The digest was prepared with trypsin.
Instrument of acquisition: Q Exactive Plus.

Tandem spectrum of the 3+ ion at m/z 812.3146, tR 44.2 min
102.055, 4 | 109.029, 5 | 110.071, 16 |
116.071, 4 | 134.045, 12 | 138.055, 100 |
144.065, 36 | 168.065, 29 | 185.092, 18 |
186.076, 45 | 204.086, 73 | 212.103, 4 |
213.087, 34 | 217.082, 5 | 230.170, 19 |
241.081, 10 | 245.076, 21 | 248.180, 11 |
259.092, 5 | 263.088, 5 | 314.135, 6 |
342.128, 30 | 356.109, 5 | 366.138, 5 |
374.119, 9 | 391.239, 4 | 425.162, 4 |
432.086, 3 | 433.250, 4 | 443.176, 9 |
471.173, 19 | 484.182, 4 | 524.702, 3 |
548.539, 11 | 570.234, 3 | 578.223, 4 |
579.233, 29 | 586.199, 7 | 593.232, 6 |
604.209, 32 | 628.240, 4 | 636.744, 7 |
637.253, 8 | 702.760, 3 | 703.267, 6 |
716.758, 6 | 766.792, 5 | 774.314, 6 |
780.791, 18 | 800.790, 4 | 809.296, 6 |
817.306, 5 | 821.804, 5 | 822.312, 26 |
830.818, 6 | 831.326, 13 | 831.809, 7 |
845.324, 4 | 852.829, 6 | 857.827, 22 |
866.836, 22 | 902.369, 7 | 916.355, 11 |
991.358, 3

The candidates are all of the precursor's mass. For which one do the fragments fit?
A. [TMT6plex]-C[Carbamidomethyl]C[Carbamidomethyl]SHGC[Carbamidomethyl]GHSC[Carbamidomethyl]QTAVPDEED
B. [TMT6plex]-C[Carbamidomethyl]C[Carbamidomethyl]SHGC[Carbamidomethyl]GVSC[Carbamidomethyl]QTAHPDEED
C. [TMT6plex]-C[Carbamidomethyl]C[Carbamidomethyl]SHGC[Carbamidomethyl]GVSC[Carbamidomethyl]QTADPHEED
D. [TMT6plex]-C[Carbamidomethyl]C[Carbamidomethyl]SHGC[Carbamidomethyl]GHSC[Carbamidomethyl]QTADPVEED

Answer: A
Compare the matched b and y ions: 15 for A, 9 for B, 7 for C and 13 for D.

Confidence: firm, 99%
Fragment ions: 604.209 [y5+], 342.128 [int. PDE], 822.312 [b12-H2O++], 866.836 [b13++], 857.827 [b13-H2O++], 245.076 [y2-H2O+], 230.170 [intact tag], 471.173 [int. PDEE], 780.791 [b11++], 110.071 [imm. H], 831.326 [b12++], 134.045 [y1+], 916.355 [b14++], 374.119 [y3-H2O+], 637.253 [b3+], 636.744 [b9++], 586.199 [y5-H2O+], 593.232 [b8++], 716.758 [b10++], 703.267 [y6+], 774.314 [b4+], 263.088 [y2+], 102.055 [imm. E], 991.358 [b6+], 524.702 [b7++]